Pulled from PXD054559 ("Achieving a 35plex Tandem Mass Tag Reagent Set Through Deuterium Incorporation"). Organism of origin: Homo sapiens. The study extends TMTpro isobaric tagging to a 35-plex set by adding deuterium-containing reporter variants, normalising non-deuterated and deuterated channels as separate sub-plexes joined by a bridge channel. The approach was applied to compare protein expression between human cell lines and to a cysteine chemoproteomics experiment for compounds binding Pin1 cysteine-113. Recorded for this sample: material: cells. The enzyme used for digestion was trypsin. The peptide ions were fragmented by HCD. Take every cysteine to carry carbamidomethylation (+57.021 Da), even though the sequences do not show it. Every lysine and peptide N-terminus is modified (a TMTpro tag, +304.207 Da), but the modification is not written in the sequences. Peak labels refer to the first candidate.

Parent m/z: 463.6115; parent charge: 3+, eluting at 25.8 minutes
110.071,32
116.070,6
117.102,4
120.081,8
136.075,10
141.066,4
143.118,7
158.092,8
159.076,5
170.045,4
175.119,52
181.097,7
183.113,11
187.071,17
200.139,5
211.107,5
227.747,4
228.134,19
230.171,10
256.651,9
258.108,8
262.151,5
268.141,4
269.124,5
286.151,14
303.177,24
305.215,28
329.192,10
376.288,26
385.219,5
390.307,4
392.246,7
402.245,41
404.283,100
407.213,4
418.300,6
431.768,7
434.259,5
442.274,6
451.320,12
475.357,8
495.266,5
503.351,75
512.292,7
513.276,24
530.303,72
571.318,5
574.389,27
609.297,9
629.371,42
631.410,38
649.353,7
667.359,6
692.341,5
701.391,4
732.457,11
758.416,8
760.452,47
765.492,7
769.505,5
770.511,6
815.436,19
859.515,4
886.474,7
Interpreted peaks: y1 175.119; y2 303.177; y3 402.245; y4 530.303; y5 629.371; y6 758.416; y7 815.436; y8 886.474; b1 404.283; b2 503.351; b3 574.389; b4 631.410; b5 760.452; b6 859.515; y1-NH3 158.092; y2-NH3 286.151; y3-NH3 385.219; y4-H2O 512.292; y4-NH3 513.276; a1 376.288; a2 475.357; a5 732.457; int(GE-CO) 159.076; int(GE) 187.071; int(VQ-CO) 200.139; int(VQ) 228.134; int(AGE) 258.108; whole tag 305.215
Ranked matches:
  VVAGEVQVQR | confident, 99%
Modified residues: only the fixed ones
Elemental formula: C54[13C]7H106N16[15N]2O18
Monoisotopic mass: 1387.8108 Da
Cleavages seen: 9 of 9
Species: Homo sapiens
Observed mass: 1387.813 Da